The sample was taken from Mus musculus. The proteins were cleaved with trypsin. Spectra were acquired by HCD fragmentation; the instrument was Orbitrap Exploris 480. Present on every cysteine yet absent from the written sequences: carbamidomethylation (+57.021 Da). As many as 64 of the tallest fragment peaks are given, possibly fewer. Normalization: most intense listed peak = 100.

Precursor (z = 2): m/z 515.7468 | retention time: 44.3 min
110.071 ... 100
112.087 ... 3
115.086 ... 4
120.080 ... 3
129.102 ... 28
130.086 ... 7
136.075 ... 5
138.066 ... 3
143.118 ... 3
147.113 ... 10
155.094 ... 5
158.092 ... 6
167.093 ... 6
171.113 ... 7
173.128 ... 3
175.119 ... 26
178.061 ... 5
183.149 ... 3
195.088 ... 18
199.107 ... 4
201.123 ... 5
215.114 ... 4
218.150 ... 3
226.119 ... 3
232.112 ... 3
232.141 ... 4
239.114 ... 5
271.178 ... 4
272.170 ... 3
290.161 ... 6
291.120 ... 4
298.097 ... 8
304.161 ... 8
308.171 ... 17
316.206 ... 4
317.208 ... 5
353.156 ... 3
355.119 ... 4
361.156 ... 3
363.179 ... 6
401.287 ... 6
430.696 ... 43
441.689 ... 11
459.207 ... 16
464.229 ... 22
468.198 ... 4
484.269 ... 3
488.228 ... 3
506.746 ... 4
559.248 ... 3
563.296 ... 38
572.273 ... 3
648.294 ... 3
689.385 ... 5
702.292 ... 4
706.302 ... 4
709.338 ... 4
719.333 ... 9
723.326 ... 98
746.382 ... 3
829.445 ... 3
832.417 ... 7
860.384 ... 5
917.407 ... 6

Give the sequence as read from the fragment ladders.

The uncharged mass of the precursor at m/z 515.7468 (2+) is 1029.479 Da.

Series: y; read from: C-terminus; start: water plus a proton (19.018):
y1 175.119: +156.101 = R
y2 232.141: +57.022 = G
y3 363.179: +131.038 = M
y4 464.229: +101.050 = T
y5 563.296: +99.067 = V
y6 723.326: +160.030 = C(+57.02)
y7 860.384: +137.058 = H
y8 917.407: +57.023 = G
Beyond the last y ion, up to the whole peptide (MH+): 113.08 = L/I

b fragments, read from the N-terminus, starting with one proton (1.007):
b2 171.113: +170.106 = possibly A + V, or G + L/I (order not shown)
b3 308.171: +137.058 = H
b4 468.198: +160.027 = C(+57.02)

The peptide matched here is LGHCVTMGR; its mass is calculated as 1029.485 Da. Note that the steps do not separate L from I.

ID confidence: very strong
Identified fragments: y1 = 175.12 | y2 = 232.14 | y3 = 363.18 | y4 = 464.23 | y5 = 563.30 | y6 = 723.33 | y7 = 860.38 | y7^2 = 430.70 | y8 = 917.41 | y8^2 = 459.21 | b2 = 171.11 | b3 = 308.17 | b4 = 468.20 | y1-NH3 = 158.09 | y2-NH3 = 215.11 | y6-NH3 = 706.30 | b3-H2O = 290.16 | a2 = 143.12 | prec-H2O^2 = 506.75 | internal GH-CO = 167.09 | internal VT-CO = 173.13 | internal GH = 195.09 | internal VT = 201.12 | internal HC = 298.10 | internal GHC = 355.12 | internal CVT = 361.16 | H immonium = 110.07 | R-NH3 immonium = 112.09